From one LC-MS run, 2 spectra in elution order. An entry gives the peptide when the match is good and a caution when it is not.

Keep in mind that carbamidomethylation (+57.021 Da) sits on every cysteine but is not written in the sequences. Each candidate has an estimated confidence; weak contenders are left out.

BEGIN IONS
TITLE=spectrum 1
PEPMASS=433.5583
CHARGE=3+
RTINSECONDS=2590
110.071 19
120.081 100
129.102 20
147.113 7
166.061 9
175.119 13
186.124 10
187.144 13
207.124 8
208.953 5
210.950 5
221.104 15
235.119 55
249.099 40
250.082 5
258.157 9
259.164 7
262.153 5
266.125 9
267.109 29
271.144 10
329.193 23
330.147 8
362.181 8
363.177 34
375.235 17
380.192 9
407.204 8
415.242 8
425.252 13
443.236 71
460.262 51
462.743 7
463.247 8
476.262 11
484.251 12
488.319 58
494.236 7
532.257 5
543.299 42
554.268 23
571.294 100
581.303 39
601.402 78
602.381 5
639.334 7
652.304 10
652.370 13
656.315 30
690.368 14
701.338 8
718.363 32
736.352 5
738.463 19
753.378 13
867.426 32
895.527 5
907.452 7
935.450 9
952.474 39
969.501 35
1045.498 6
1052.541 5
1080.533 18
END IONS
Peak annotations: 571.294 -> b5, 120.081 -> immonium F, 443.236 -> b4, 543.299 -> a5, 952.474 -> b8, 581.303 -> y5, 363.177 -> int. PHQ, 718.363 -> b6, 554.268 -> b5-NH3, 329.193 -> b3, 110.071 -> immonium H, 1080.533 -> b9, 690.368 -> a6, 484.251 -> y4, 476.262 -> int. PHQL, 935.450 -> b8-NH3, 258.157 -> b2, 415.242 -> a4, 701.338 -> b6-NH3, 532.257 -> b9-NH3 2+, 1052.541 -> a9
Best hit: RTANQFPHQLS
Conf.: 0.99
Monoisotopic mass: 1297.6527 Da; Share of listed intensity explained: 46%; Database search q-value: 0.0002

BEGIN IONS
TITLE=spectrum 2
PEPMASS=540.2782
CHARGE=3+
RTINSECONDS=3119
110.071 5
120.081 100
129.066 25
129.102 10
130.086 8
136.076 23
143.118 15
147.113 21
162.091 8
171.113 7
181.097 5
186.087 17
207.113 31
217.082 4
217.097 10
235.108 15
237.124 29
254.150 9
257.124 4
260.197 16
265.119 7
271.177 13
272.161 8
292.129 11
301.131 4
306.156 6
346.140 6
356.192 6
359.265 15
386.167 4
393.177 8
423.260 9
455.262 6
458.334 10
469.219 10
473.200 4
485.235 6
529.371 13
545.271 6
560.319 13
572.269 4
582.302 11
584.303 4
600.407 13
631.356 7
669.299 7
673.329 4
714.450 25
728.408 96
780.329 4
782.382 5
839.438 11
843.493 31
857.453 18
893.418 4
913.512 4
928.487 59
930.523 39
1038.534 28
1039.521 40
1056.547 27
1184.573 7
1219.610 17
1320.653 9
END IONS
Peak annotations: 728.408 -> y6, 928.487 -> y8, 1039.521 -> y9-NH3, 237.124 -> int. TY-CO, 1038.534 -> y9-H2O, 1056.547 -> y9, 129.066 -> b2, 136.076 -> immonium Y, 147.113 -> y1, 857.453 -> y7, 1219.610 -> y10, 186.087 -> b3, 260.197 -> y2, 143.118 -> int. GI-CO, 560.319 -> y4, 292.129 -> int. YQ, 839.438 -> y7-H2O, 582.302 -> int. PAHYL, 469.219 -> int. PAHY, 129.102 -> y1-H2O, 1320.653 -> y11, 423.260 -> y3, 254.150 -> int. GIT-H2O, 272.161 -> int. GIT, 130.086 -> y1-NH3, 393.177 -> int. TYQ, 171.113 -> int. GI, 631.356 -> y5, 265.119 -> int. TY, 356.192 -> y6-NH3 2+, 306.156 -> int. PAH, 545.271 -> b6-H2O, 110.071 -> immonium H, 673.329 -> b7-H2O, 301.131 -> int. HY
Best hit: GAGITYQAEPAHYLK
Conf.: 0.50
Close rivals: GAGLTYQAEPAHYLK [0.50]
The I/L forms fit the peaks equally well.

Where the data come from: The protease here was trypsin. The instrument used was Orbitrap Exploris 480.